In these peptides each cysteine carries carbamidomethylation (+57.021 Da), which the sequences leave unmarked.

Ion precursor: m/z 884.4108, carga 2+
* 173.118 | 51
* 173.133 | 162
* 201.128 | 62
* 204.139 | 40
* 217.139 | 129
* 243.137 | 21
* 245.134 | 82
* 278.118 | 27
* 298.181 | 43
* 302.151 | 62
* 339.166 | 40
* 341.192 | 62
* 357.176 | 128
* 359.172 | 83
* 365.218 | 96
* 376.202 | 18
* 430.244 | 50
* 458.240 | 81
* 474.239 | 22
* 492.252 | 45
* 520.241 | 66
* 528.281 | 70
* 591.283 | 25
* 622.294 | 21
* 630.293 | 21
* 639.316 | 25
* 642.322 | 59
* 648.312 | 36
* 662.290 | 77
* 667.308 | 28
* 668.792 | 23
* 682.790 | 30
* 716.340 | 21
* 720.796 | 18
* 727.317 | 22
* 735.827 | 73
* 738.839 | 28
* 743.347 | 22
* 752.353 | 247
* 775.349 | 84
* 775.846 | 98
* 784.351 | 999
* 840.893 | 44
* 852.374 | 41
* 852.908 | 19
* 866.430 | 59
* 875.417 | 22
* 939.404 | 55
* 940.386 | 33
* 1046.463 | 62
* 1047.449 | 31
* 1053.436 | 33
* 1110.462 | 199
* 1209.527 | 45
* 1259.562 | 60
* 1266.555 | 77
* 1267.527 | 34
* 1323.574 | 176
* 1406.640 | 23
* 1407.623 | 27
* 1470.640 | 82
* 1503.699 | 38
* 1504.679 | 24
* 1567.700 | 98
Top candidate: SLPFGGVGNSGM(ox)GSYHGK (prob. 0.99)
Mods: oxidation on M12 | Elemental formula: C76H114N22O25S | Monoisotopic mass: 1766.8046 Da | Order not shown by the fragments: G11-M12, S14-Y15, H16-K18
Fragment annotation:
298.181	b(3)+
302.151	internal PFG
341.192	y(3)+
359.172	internal PFGG
458.240	internal PFGGV
591.283	y(5)+
630.293	y(6)-H2O+
648.312	y(6)+
662.290	y(14)++
727.317	y(15)-NH3++
735.827	y(15)++
752.353	y(16)-CH4SO++
775.349	y(16)-H2O++
775.846	y(16)-NH3++
784.351	y(16)++
840.893	y(17)++
852.374	y(8)+
875.417	parent-H2O++
939.404	y(9)+
1046.463	y(11)-CH4SO+
1053.436	y(10)+
1110.462	y(11)+
1209.527	y(12)+
1266.555	y(13)+
1323.574	y(14)+
1406.640	y(15)-CH4SO+
1470.640	y(15)+
1503.699	y(16)-CH4SO+
1567.700	y(16)+

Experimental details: Sample: Homo sapiens. Frag. method: HCD.